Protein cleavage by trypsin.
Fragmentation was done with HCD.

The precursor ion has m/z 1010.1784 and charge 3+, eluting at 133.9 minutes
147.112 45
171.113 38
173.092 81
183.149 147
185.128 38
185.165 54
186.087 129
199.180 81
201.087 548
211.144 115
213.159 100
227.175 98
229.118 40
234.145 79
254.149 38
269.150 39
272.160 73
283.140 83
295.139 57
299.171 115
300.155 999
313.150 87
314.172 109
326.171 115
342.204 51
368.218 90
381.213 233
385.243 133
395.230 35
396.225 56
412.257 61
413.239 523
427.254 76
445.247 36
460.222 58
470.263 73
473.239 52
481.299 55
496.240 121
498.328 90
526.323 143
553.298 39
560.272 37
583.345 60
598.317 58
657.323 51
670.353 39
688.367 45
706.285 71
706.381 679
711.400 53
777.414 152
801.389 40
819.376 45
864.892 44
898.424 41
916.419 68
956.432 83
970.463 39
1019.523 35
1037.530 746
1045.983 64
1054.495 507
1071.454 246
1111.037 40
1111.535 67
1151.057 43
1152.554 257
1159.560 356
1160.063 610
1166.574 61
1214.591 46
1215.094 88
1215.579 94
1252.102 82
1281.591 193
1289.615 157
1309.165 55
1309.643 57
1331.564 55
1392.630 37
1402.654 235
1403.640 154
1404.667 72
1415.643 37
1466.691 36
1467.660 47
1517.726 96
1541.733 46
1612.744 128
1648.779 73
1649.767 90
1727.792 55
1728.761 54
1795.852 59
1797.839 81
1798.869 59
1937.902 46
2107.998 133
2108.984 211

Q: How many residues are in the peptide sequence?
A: A total of 27 residues.

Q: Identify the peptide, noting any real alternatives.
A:
#1 AEVLLGQPLPSQFMDLHDPYAPLDFSK (99%)

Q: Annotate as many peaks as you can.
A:
ion	m/z
y1	147.112
int LG	171.113
a2	173.092
int PL-CO	183.149
int VL-CO	185.165
int GQ	186.087
int LL-CO	199.180
b2	201.087
int PL	211.144
int VL	213.159
int LL	227.175
int EV	229.118
y2	234.145
a3	272.160
int GQP	283.140
int PSQ-H2O	295.139
int LGQ	299.171
b3	300.155
int PSQ	313.150
int PLD	326.171
int EVL	342.204
y3	381.213
a4	385.243
b4-H2O	395.230
int LGQP	396.225
int LLGQ	412.257
b4	413.239
int YAPL	445.247
int PSQF	460.222
int PLDF	473.239
y4	496.240
a5	498.328
b5	526.323
int PLDFS	560.272
b6	583.345
int PYAPLD	657.323
int PLPSQF	670.353
y6-H2O	688.367
int PSQFMD	706.285
y6	706.381
b7	711.400
y7	777.414
y15++	898.424
y9-H2O	1019.523
y9	1037.530
y18-NH3++	1045.983
y18++	1054.495
y19++	1111.037
y19++ isotope	1111.535
y20-NH3++	1151.057
y10	1152.554
y20++	1159.560
y20++ isotope	1160.063
y21-H2O++	1214.591
y21-H2O++ isotope	1215.094
y22++	1252.102
y11	1289.615
y13	1517.726
y14	1648.779

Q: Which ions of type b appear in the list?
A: b2, b3, b4, b5, b6 and b7.

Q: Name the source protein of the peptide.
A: Phospholipase D family protein (Bd1516, Q6MMV7, Bdellovibrio bacteriovorus), residues 335 to 361.